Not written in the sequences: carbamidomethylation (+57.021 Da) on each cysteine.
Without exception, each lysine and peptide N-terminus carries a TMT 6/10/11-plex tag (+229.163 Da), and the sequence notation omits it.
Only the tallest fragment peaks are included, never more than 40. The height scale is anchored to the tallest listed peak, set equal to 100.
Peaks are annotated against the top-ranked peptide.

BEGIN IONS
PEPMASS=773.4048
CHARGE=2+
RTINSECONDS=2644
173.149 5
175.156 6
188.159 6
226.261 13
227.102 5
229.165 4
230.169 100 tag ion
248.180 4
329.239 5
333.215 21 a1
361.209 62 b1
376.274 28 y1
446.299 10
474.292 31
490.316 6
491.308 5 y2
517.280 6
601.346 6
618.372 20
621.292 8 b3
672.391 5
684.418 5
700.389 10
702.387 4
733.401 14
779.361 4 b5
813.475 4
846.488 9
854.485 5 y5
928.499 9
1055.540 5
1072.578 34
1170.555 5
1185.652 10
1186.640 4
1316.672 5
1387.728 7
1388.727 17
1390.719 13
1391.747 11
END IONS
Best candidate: MMEASLYDK [confident]
Modified residues: only the fixed ones
Molecular formula: C62[13C]8H114N12[15N]2O20S2
Precursor error: -2.2 ppm
Intensity explained: 44%
Bonds covered: 6 of 8
Measured neutral mass: 1544.795 Da
Residues whose order the peaks leave open: M2-E3, L6-Y7

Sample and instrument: The sample analysed here came from Homo sapiens. Conditions of this sample: strain: SaOS-2; material: osteosarcoma cells; tmt mix: MST4 overexpression and empty vector control, three replicates each. For digestion, trypsin was used. Acquisition: HCD on Orbitrap Fusion.